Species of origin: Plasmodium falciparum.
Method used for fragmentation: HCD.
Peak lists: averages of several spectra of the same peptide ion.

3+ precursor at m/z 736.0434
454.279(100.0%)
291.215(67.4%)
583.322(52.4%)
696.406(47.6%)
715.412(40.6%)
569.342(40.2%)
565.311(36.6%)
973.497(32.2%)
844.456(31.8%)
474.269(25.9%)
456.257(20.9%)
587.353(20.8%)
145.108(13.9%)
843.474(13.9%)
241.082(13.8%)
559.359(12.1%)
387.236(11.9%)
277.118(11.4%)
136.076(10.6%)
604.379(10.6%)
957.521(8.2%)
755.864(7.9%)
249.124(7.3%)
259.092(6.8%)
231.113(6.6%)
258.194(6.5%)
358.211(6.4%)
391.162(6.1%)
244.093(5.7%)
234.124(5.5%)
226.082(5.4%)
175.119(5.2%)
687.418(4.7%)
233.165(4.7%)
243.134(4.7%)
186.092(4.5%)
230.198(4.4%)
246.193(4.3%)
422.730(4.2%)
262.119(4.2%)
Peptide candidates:
  (+144.10)-LESLQEEFENFLEYK(+144.10) [secure, 99%]
Chemical formula: C96[13C]6H152N20[15N]2O32
Calculated monoisotopic mass: 2205.1085 Da
Bonds covered: 13 of 14
Protein match: Structural maintenance of chromosomes protein 3 homolog (PFD0685c, Q8I1U7)
Organism: Plasmodium falciparum
Order not fixed by the main ion series: F8-E9
Interpreted peaks: 291.215 [y1+] | 454.279 [y2+] | 583.322 [y3+] | 696.406 [y4+] | 843.474 [y5+] | 957.521 [y6+] | 258.194 [b1+] | 387.236 [b2+] | 474.269 [b3+] | 587.353 [b4+] | 715.412 [b5+] | 844.456 [b6+] | 973.497 [b7+] | 565.311 [y3-H2O+] | 456.257 [b3-H2O+] | 569.342 [b4-H2O+] | 230.198 [a1+] | 559.359 [a4+] | 687.418 [a5+] | 226.082 [internal EN-H2O] | 234.124 [internal NF-CO] | 241.082 [internal EE-H2O] | 243.134 [internal LE] | 244.093 [internal EN] | 249.124 [internal EF-CO] | 259.092 [internal EE] | 262.119 [internal NF] | 277.118 [internal EF] | 391.162 [internal FEN] | 136.076 [imm Y] | 145.108 [whole tag]